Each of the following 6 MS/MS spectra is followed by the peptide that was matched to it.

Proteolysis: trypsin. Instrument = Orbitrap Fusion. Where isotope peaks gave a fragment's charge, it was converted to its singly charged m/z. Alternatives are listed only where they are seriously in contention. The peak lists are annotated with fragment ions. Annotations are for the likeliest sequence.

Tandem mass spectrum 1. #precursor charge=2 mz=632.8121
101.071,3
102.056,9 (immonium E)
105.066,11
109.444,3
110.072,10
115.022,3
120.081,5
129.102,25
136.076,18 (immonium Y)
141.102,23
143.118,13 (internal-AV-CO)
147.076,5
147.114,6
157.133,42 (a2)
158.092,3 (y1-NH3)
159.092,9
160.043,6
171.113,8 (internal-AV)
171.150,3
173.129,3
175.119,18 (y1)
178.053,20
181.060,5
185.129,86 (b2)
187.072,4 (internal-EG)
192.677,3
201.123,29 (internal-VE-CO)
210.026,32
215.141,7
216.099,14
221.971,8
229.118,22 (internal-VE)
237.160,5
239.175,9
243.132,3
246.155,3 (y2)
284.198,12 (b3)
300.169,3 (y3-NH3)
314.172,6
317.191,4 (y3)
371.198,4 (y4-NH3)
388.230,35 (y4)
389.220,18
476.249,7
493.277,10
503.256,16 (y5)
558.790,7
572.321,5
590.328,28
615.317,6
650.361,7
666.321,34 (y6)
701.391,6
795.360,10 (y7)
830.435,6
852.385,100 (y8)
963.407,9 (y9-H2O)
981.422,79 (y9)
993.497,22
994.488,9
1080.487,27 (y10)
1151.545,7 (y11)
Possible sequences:
- LAVEGEYDAAAR (high, 99%)
PTMs: none
Error: +0.1 ppm
Share of listed intensity explained: 62%
Measured neutral mass: 1263.610 Da

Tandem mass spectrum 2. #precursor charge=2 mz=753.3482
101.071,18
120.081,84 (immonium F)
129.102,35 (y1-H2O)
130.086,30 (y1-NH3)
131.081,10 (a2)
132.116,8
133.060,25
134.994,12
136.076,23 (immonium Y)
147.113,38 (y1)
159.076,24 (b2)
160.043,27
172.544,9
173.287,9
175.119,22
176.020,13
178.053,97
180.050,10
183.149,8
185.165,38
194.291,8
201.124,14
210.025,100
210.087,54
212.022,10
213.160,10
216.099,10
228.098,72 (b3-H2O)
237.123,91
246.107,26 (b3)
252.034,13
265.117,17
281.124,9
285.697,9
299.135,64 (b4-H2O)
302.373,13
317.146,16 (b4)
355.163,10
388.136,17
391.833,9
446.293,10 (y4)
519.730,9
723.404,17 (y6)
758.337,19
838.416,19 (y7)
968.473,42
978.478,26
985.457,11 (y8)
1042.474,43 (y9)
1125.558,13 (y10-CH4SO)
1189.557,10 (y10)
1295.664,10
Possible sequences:
- ASSAFGM(+15.99)DYNSLVK (high, 99%)
PTMs: oxidation on M7
Error: -3.3 ppm
Share of listed intensity explained: 41%
Measured neutral mass: 1504.682 Da

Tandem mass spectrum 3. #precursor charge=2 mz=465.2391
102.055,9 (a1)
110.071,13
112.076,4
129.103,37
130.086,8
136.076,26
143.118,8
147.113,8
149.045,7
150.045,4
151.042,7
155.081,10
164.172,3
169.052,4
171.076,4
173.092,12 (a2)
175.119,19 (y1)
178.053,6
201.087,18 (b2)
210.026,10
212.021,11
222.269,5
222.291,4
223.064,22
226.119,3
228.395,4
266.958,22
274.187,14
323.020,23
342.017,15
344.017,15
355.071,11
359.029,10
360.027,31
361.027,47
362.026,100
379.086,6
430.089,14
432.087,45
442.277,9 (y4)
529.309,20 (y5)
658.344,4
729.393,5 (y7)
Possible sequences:
- EAAESGPLR (fairly high, 90%)
PTMs: none
Error: +2.4 ppm
Share of listed intensity explained: 14%
Measured neutral mass: 928.464 Da

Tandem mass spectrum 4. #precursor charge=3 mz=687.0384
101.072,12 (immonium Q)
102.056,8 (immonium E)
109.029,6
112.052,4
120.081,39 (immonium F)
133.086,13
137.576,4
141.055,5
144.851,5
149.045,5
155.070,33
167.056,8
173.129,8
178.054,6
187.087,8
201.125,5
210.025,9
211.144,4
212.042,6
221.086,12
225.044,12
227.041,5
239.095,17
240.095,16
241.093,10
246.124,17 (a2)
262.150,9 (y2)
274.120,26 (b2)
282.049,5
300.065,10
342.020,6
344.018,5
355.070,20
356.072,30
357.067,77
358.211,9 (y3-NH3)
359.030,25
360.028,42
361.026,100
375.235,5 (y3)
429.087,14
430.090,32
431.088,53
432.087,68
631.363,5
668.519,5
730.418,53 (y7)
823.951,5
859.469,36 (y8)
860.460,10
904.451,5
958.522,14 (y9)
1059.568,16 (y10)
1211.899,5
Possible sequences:
- SWQGAPIFITVEGANILSR (fairly high, 90%)
PTMs: none
Error: +1.7 ppm
Share of listed intensity explained: 25%
Measured neutral mass: 2058.093 Da

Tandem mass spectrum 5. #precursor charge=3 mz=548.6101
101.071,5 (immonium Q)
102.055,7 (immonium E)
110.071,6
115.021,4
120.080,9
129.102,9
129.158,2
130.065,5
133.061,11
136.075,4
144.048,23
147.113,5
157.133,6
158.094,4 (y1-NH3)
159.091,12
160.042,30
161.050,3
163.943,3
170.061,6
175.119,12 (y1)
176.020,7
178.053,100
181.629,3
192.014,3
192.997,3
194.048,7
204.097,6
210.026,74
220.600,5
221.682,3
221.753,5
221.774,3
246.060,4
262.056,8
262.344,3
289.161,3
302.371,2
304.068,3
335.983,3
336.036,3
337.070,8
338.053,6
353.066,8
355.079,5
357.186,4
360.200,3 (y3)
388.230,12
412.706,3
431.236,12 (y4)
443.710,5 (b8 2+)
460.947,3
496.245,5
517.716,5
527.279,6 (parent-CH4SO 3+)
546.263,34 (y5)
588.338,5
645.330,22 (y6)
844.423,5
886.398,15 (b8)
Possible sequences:
- M(+15.99)PVREGAEIVDAQGR (fairly high, 90%)
PTMs: oxidation on M1
Error: -0.7 ppm
Share of listed intensity explained: 22%
Measured neutral mass: 1642.808 Da

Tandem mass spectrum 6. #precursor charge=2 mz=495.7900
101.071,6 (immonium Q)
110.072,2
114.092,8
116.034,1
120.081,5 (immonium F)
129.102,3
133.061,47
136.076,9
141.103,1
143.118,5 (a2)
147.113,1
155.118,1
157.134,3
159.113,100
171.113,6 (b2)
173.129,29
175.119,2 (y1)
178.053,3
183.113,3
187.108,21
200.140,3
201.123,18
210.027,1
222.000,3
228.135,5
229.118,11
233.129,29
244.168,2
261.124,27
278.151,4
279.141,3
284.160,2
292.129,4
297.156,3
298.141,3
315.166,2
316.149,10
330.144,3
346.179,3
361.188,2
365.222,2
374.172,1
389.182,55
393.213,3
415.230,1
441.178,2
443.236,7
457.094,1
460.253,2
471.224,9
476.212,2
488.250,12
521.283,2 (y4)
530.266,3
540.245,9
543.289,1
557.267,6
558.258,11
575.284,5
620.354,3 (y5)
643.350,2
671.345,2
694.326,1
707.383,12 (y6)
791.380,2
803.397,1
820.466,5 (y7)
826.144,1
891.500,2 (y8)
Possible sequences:
- VAISVQAFR (fairly high, 90%)
PTMs: none
Error: -0.4 ppm
Share of listed intensity explained: 8%
Measured neutral mass: 989.565 Da